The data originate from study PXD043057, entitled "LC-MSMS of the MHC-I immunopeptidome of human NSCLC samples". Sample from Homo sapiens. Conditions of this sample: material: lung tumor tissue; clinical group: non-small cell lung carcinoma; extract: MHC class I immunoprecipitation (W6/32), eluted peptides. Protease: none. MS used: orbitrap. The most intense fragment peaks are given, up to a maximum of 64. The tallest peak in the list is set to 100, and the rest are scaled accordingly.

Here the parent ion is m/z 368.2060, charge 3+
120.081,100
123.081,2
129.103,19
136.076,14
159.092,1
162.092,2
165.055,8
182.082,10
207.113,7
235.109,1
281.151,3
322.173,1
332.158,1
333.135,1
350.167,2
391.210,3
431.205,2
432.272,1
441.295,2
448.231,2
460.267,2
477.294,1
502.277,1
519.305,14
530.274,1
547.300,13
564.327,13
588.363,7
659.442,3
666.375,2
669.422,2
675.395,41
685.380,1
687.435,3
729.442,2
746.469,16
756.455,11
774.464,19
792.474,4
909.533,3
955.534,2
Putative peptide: FSFRGVKVY (95%)
Theoretical neutral mass: 1101.5971 Da; Precursor mass error: -0.9 ppm; Matched intensity: 43%; Cleavages seen: 4 of 8; Protein: Furin (FURIN, P09958); Residues: 742-750; Measured neutral mass: 1101.596 Da; Residues the ladder does not order: F3-K7
Labelled peaks: 120.08 -> imm. F, 136.08 -> imm. Y, 182.08 -> y1, 207.11 -> a2, 235.11 -> b2, 281.15 -> y2, 391.21 -> internal-SFR, 441.30 -> internal-RGVK, 448.23 -> internal-SFRG, 460.27 -> internal-FRGV, 955.53 -> y8